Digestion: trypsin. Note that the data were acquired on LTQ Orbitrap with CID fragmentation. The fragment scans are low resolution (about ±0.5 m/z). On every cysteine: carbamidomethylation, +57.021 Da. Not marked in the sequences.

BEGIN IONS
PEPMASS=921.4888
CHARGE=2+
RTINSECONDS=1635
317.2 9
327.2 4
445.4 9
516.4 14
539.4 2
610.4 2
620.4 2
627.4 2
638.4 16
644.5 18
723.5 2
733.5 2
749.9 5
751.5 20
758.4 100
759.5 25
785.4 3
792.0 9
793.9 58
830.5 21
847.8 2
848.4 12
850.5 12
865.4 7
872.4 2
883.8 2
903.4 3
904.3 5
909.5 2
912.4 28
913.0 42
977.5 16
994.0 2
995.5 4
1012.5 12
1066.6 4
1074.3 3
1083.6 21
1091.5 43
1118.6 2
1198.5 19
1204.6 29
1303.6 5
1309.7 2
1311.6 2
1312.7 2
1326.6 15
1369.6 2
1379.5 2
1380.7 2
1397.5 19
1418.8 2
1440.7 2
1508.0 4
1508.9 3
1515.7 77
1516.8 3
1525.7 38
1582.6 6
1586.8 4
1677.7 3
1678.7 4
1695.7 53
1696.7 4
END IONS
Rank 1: AAIAPDVLNFADQAQGLK
Confidence: 99%
Next best: none
Calculated mass: 1840.9683 Da; Precursor mass error: -2.9 ppm; Backbone bonds with an ion: 16 of 17; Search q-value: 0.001; Order taken from the database: none
Identified fragments: y_3 317.2, b_4 327.2, y_4 445.4, y_5 516.4, b_6 539.4, a_7 610.4, b_7-H2O 620.4, y_6-NH3 627.4, b_7 638.4, y_6 644.5, a_8 723.5, b_8-H2O 733.5, b_8 751.5, y_14²⁺ 758.4, y_15²⁺ 793.9, y_8 830.5, b_9-NH3 848.4, y_16²⁺ 850.5, b_9 865.4, precursor-H2O²⁺ 912.4, y_9 977.5, b_10-NH3 995.5, b_10 1012.5, b_11-NH3 1066.6, b_11 1083.6, y_10 1091.5, b_12 1198.5, y_11 1204.6, y_12 1303.6, b_13-NH3 1309.7, b_13 1326.6, a_14 1369.6, b_14-H2O 1379.5, b_14-NH3 1380.7, b_14 1397.5, y_13 1418.8, y_14 1515.7, y_14 iso1 1516.8, b_15 1525.7, b_16 1582.6, y_15 1586.8, b_17-H2O 1677.7, b_17 1695.7, b_17 iso1 1696.7